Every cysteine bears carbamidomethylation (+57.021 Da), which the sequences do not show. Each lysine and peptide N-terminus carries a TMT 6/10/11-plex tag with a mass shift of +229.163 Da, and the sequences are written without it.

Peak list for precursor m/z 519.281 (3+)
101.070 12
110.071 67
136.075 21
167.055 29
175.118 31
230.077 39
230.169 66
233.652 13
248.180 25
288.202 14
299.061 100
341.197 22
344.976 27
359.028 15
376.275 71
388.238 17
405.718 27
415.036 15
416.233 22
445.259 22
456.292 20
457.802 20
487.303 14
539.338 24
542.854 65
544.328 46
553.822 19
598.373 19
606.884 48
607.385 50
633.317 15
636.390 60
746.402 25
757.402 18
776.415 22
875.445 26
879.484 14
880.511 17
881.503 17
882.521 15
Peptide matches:
1) GSAVHELSEELR [secure, 99%]
Mods: only the fixed ones
Formula: C63[13C]4H111N18[15N]O23
Calculated monoisotopic mass: 1554.8205 Da
Share of listed intensity explained: 30%
Cleavages seen: 7 of 11
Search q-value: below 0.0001
Taxon: Felis catus
Residues whose order the peaks leave open: G1-A3, S8-E10
Interpreted peaks: 175.12 [y1], 288.20 [y2], 633.32 [y5], 746.40 [y6], 875.45 [y7], 445.26 [b3], 544.33 [b4], 341.20 [b5²⁺], 405.72 [b6²⁺], 110.07 [immonium H], 230.17 [tag ion]

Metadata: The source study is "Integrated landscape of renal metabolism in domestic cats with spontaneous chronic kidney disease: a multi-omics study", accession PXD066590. Sample: Felis catus. Sample details: material: kidney cortex. Digest: trypsin. The mass spectrometer was Orbitrap Fusion Lumos.